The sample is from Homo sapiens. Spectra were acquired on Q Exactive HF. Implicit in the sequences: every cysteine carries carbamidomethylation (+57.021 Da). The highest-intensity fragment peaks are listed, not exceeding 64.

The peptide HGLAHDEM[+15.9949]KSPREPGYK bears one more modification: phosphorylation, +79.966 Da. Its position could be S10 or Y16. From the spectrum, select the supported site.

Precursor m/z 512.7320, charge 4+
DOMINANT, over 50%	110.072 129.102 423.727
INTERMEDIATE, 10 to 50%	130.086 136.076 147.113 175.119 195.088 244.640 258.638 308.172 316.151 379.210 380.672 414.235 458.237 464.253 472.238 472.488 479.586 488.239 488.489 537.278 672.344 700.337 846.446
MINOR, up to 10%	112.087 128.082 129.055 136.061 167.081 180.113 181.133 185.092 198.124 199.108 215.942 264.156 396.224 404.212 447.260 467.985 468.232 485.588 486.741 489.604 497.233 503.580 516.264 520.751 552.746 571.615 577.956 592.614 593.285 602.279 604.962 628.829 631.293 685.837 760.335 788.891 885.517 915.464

The site turns out to be S10: HGLAHDEM[+15.9949]KS[+79.9663]PREPGYK. Placement on S10 fits y7++ at 423.727, y4 at 464.253 and y7 at 846.446; placement on Y16 does not.

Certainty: 99%
What each peak is: 110.072 immonium H, 112.087 immonium R-NH3, 129.102 y1-H2O, 130.086 y1-NH3, 136.076 immonium Y, 147.113 y1, 195.088 b2, 258.638 b5++, 308.172 b3, 316.151 b6++, 379.210 b4, 380.672 b7++, 423.727 y7++, 458.237 y8-H3PO4++, 464.253 y4, 488.239 prec-H3PO4++++, 488.489 prec-H3PO4++++ iso1, 516.264 b5, 537.278 internal PREPG, 552.746 b10-H3PO4++, 631.293 b6, 700.337 internal PREPGY, 760.335 b7, 846.446 y7, 915.464 y8-H3PO4